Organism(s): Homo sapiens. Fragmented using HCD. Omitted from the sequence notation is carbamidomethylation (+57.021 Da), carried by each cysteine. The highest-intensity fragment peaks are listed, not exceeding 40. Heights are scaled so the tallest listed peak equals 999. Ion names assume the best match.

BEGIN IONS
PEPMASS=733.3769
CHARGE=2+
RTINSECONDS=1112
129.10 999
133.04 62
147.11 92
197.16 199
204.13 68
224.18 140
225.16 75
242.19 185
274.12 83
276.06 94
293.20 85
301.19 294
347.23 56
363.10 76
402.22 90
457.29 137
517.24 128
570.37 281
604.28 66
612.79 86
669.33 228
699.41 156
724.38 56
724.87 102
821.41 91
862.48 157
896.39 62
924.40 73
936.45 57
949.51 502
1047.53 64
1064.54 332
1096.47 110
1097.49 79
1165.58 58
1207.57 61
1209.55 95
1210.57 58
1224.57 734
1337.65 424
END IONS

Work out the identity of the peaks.
  129.10 y1-H2O
  133.04 imm(C(cam))
  147.11 y1
  204.13 y2
  224.18 b2-H2O
  225.16 b2-NH3
  242.19 b2
  274.12 internal-LC
  276.06 internal-CD
  301.19 y3
  363.10 internal-CDS
  402.22 b3
  457.29 y4
  517.24 b4
  570.37 y5
  604.28 b5
  612.79 y10^2+
  669.33 y11^2+
  699.41 y6
  724.38 precursor-H2O^2+
  724.87 precursor-NH3^2+
  862.48 y7
  949.51 y8
  1064.54 y9
  1224.57 y10
  1337.65 y11

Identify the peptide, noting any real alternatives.
KLCDSYEIRPGK - almost certain